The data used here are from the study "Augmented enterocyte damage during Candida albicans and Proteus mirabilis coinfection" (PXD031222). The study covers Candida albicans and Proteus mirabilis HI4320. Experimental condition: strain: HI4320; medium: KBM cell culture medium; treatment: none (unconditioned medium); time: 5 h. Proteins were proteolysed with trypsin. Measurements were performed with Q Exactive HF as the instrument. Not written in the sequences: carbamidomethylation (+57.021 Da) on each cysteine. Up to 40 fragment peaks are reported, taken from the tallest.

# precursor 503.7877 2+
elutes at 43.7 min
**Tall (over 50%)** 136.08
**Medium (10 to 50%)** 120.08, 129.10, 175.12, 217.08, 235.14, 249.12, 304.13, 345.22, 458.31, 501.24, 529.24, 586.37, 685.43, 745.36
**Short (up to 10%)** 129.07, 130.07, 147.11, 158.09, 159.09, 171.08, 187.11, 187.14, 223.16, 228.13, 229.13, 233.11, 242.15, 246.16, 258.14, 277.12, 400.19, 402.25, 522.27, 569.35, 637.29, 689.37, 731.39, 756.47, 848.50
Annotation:
  136.08 immonium Y
  158.09 y1-17
  175.12 y1
  228.13 internal-VQ
  229.13 y2-17
  242.15 internal-QI
  246.16 y2
  304.13 b3-18
  345.22 y3
  458.31 y4
  569.35 y5-17
  586.37 y5
  685.43 y6
  848.50 y7
Peptide: GTYVQIVAR
Estimated confidence: very high
PTMs: none | Precursor error: +0.1 ppm | Explained intensity: 48% | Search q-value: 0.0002 | Species: Proteus mirabilis